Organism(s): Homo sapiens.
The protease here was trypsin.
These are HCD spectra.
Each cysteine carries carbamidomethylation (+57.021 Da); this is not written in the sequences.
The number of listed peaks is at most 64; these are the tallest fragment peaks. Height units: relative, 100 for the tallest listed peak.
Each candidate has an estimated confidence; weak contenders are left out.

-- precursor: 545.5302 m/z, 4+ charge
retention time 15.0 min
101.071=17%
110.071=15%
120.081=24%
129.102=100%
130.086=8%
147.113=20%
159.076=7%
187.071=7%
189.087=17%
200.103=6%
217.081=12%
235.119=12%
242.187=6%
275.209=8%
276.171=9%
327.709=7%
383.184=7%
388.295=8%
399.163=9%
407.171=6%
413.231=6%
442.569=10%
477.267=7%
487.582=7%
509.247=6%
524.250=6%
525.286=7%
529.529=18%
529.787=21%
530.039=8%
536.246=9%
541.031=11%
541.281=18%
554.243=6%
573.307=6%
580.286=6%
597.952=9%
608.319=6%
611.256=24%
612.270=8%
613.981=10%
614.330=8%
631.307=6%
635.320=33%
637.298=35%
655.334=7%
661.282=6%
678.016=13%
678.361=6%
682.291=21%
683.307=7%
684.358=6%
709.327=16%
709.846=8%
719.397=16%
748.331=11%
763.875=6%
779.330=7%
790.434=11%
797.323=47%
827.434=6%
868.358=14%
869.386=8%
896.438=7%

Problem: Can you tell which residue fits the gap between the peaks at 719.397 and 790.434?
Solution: The match is alanine (A): gap 71.037, residue mass 71.037.

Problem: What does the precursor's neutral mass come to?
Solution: Subtract 1.00728 from the m/z and multiply the result by 4: 2178.092 Da.

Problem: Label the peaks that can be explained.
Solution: 110.071 -> immonium H | 120.081 -> immonium F | 129.102 -> y1-18 | 130.086 -> y1-17 | 147.113 -> y1 | 275.209 -> y2 | 276.171 -> b2 | 327.709 -> b5(2+) | 388.295 -> y3 | 413.231 -> b3 | 487.582 -> b12(3+) | 509.247 -> y13(3+) | 541.031 -> prec-18(4+) | 541.281 -> prec-17(4+) | 597.952 -> b15(3+) | 631.307 -> b10(2+) | 635.320 -> y16(3+) | 678.016 -> y17(3+) | 719.397 -> y6 | 790.434 -> y7

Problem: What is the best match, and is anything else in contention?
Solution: FKHLKSEDEM(+15.99)KASEDLKK (prob. 0.99)

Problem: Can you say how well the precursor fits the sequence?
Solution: Theoretical m/z 545.5320; mass error -3.4 ppm.

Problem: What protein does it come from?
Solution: Myoglobin (MB, P02144), residues 47 to 64.

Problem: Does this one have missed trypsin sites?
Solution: The number of missed sites is 4: after K2, K5, K11 and K17.

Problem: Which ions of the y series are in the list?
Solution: y1, y2, y3, y6, y7, y13, y16 and y17.